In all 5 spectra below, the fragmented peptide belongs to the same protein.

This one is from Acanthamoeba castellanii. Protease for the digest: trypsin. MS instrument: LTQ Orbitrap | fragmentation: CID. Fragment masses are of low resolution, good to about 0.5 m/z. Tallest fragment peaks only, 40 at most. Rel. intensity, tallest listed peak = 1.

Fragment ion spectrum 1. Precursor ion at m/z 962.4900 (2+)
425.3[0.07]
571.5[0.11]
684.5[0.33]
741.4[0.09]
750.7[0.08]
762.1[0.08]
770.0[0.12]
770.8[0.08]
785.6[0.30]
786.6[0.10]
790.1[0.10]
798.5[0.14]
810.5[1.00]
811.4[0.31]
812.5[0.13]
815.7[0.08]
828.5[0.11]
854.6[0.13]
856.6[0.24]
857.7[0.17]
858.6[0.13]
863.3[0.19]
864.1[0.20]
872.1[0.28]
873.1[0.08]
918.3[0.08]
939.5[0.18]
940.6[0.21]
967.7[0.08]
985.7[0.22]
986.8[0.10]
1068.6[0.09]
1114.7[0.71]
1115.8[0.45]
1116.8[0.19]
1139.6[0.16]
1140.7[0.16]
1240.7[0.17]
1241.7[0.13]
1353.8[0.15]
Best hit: KESLLLTAEEPGGNVGFY
Conf.: 0.99
Next best: none close
Fragment annotation:
571.5 → b5
684.5 → b6
770.0 → b15++
785.6 → b7
786.6 → b7 13C
798.5 → b16++
810.5 → y8
811.4 → y8 13C
856.6 → b8
857.7 → b8 13C
872.1 → b17++
939.5 → y9
967.7 → b9-H2O
985.7 → b9
986.8 → b9 13C
1068.6 → y10
1114.7 → b10
1115.8 → b10 13C
1139.6 → y11
1240.7 → y12
1241.7 → y12 13C
1353.8 → y13

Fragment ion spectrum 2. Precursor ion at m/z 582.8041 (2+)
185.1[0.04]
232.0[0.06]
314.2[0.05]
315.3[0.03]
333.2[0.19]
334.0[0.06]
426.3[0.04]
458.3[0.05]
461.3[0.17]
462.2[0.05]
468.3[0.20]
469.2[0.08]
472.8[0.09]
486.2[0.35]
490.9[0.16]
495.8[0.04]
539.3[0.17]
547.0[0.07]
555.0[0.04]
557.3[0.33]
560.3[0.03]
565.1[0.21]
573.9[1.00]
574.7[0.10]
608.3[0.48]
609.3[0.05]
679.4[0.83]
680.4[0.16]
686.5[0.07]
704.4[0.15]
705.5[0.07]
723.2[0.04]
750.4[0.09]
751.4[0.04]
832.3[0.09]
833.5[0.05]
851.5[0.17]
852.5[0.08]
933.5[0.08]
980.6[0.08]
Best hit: ALETAAFQTGR
Conf.: 0.99
Next best: none close
Fragment annotation:
185.1 → b2
314.2 → b3
333.2 → y3
426.3 → y8++
461.3 → y4
462.2 → y4 13C
468.3 → b5-H2O
469.2 → b5-H2O 13C
486.2 → b5
490.9 → y9++
539.3 → b6-H2O
557.3 → b6
573.9 → precursor-H2O++
608.3 → y5
609.3 → y5 13C
679.4 → y6
680.4 → y6 13C
686.5 → b7-H2O
704.4 → b7
705.5 → b7 13C
750.4 → y7
751.4 → y7 13C
832.3 → b8
851.5 → y8
852.5 → y8 13C
933.5 → b9
980.6 → y9

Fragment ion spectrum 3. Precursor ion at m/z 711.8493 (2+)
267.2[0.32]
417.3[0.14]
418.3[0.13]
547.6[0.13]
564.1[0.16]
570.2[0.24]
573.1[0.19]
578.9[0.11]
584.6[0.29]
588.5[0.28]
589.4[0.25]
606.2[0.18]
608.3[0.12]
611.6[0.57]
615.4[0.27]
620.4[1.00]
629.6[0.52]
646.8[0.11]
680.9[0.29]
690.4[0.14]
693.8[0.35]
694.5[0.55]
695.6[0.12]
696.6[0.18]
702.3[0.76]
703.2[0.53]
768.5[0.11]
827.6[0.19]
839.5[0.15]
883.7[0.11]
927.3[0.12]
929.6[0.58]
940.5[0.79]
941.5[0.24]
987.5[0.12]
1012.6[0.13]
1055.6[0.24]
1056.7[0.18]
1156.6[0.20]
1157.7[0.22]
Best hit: YLHAVQDLDTTF
Conf.: 0.99
Next best: none close
Fragment annotation:
267.2 → y2
578.9 → b10++
629.6 → b11++
694.5 → b6-H2O
695.6 → b6-H2O 13C
827.6 → b7
839.5 → y7
940.5 → b8
941.5 → b8 13C
1055.6 → b9
1056.7 → b9 13C
1156.6 → b10

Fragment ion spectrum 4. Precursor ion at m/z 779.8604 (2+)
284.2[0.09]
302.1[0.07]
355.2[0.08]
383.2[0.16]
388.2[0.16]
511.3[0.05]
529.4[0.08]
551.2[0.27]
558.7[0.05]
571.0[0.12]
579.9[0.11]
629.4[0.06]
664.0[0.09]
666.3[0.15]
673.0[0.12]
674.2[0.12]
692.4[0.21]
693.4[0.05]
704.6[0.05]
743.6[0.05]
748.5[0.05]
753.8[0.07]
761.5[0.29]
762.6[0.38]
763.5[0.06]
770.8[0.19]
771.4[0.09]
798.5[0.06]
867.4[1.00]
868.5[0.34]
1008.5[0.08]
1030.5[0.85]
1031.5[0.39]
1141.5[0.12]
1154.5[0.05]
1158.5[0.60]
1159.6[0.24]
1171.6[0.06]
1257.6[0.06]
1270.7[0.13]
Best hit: VDSVQYSNDYVNR
Conf.: 0.99
Next best: none close
Fragment annotation:
284.2 → b3-H2O
302.1 → b3
383.2 → b4-H2O
388.2 → y3
511.3 → b5-H2O
529.4 → b5
551.2 → y4
571.0 → y9-H2O++
579.9 → y9++
629.4 → y10++
664.0 → y11-H2O++
666.3 → y5
673.0 → y11++
692.4 → b6
693.4 → b6 13C
770.8 → precursor-H2O++
867.4 → y7
868.5 → y7 13C
1008.5 → b9
1030.5 → y8
1031.5 → y8 13C
1141.5 → y9-NH3
1154.5 → b10-NH3
1158.5 → y9
1159.6 → y9 13C
1171.6 → b10
1257.6 → y10
1270.7 → b11

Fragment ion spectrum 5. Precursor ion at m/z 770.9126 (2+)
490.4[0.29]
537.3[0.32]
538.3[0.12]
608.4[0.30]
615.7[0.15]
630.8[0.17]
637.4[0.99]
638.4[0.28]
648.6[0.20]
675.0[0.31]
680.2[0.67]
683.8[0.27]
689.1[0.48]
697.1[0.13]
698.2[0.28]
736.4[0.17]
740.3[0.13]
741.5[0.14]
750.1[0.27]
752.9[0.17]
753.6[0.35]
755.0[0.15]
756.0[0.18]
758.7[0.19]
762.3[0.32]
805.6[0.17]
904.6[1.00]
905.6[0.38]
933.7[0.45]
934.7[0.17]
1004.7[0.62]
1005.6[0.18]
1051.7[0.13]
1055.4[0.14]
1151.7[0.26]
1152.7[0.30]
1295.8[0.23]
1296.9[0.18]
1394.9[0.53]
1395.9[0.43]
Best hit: KLFTFPAGAAFGSVQ
Conf.: 0.99
Next best: none close
Fragment annotation:
490.4 → b4
537.3 → y5
538.3 → y5 13C
608.4 → y6
637.4 → b5
638.4 → b5 13C
648.6 → b13++
736.4 → y8
762.3 → precursor-H2O++
805.6 → b7
904.6 → y10
905.6 → y10 13C
933.7 → b9
934.7 → b9 13C
1004.7 → b10
1005.6 → b10 13C
1051.7 → y11
1151.7 → b11
1152.7 → y12
1295.8 → b13
1296.9 → b13 13C
1394.9 → b14
1395.9 → b14 13C

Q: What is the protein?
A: Leucine-binding protein domain-containing protein (ACA1_109120, L8GCL7).

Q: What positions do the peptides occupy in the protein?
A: KESLLLTAEEPGGNVGFY (26-43), KLFTFPAGAAFGSVQ (105-119), VDSVQYSNDYVNR (515-527), ALETAAFQTGR (545-555), YLHAVQDLDTTF (561-572).

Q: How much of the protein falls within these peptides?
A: The protein has 601 residues and they cover 69 of them (11%).